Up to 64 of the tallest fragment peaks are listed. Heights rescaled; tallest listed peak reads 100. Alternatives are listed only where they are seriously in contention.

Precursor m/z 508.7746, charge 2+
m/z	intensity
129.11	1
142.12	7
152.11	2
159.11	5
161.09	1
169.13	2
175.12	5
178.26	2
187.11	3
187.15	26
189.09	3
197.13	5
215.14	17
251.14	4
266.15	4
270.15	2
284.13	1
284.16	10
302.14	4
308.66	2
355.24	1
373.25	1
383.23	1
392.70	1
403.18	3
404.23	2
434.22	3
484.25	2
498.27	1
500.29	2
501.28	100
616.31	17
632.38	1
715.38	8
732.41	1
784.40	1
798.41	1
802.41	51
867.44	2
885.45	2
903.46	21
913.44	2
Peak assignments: 501.28 y5 | 802.41 y8 | 187.15 a2 | 903.46 y9 | 616.31 y6 | 215.14 b2 | 284.16 b3-H2O | 715.38 y7 | 197.13 b2-H2O | 175.12 y1 | 159.11 int SV-CO | 251.14 y5²⁺ | 302.14 int SVD | 403.18 int TSVD | 189.09 int TS | 187.11 int SV | 484.25 y5-NH3 | 308.66 y6²⁺ | 404.23 y4 | 885.45 y9-H2O | 383.23 b4-H2O | 284.13 int SVD-H2O | 161.09 int TS-CO | 784.40 y8-H2O | 392.70 y8-H2O²⁺
What it could be:
#1 ITSVDPGATR (confidence 99%)
Elemental formula: C42H73N13O16; Calculated mass: 1015.5298 Da; Mass error: +4.7 ppm; Bond coverage: 7 of 9; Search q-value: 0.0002; Taxon: Rhizobium etli

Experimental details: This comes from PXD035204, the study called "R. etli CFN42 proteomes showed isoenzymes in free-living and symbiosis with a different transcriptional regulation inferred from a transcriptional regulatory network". Sample from Rhizobium etli CFN 42. Sample conditions: strain: CFN42; material: bacteroids from root nodules; setting: symbiosis with Phaseolus vulgaris; time: 18 days post-inoculation. Peptides were produced with trypsin as the protease. For these measurements the instrument was LTQ and fragmentation was done by HCD.